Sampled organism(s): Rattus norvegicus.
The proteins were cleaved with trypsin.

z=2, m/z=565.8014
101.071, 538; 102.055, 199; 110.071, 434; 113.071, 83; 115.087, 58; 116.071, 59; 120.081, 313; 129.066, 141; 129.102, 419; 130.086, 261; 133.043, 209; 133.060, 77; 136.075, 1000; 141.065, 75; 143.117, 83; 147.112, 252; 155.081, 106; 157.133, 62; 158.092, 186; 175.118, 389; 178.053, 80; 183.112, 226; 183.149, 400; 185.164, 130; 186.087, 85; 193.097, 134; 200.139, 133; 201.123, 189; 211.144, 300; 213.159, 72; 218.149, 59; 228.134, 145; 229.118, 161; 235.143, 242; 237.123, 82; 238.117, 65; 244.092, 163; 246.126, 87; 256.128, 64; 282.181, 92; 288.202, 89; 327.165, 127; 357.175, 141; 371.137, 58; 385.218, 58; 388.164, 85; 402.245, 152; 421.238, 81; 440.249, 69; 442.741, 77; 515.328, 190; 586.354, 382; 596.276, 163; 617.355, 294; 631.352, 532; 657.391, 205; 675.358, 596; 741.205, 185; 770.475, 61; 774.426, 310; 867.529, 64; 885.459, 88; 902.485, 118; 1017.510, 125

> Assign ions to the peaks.
175.118 [y1 +R]; 288.202 [y2 +L]; 402.245 [y3 +N]; 515.328 [y4 +I]; 675.358 [y5 +C(cam)]; 774.426 [y6 +V]; 902.485 [y7 +Q]; 1017.510 [y8 +D]; 229.118 [b2 +LD]; 357.175 [b3 +Q]; 158.092 [y1-NH3]; 385.218 [y3-NH3]; 885.459 [y7-NH3]; 201.123 [a2]; 388.164 [QVC(cam) internal]; 101.071 [imm(Q)]; 133.043 [imm(C(cam))]

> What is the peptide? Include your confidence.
{"LDQVC(cam)INLR": "99%"}

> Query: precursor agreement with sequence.
Theoretical m/z = 565.8030, thus error = -2.8 ppm.

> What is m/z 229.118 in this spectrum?
Peak m/z 229.118 -> b2: the first 2 residues (LD), charge 1+.

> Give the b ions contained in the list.
b2 and b3.